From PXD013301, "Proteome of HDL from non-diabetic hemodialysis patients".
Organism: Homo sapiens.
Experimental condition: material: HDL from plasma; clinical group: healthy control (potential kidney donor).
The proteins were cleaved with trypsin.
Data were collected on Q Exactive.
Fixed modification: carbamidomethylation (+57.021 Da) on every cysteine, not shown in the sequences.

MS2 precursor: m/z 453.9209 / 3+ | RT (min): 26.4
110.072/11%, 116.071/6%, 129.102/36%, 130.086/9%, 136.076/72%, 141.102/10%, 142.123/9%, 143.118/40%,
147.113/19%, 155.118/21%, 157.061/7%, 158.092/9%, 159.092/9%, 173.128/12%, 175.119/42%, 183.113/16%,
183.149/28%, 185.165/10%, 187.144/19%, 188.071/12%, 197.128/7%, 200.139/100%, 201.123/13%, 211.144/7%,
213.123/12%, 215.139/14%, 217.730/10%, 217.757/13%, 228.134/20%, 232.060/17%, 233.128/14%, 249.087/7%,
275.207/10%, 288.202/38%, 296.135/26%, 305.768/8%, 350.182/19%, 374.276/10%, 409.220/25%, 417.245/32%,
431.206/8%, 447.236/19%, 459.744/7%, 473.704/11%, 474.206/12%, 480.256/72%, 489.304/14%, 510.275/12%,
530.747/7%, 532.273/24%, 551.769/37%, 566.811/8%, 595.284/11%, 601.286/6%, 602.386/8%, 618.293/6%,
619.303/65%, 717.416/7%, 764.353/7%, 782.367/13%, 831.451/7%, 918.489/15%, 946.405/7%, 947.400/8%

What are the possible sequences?
  NILTSNN[Deamidated]IDVKK (confidence 90%)
  NILTSN[Deamidated]NIDVKK (confidence 10%)
Too few site-determining ions to place the modification firmly.

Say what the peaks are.
129.102,y1-H2O
130.086,y1-NH3
147.113,y1
200.139,a2
228.134,b2
275.207,y2
374.276,y3
459.744,y8(2+)
489.304,y4
510.275,y9(2+)
566.811,y10(2+)
602.386,y5
717.416,y6
831.451,y7
918.489,y8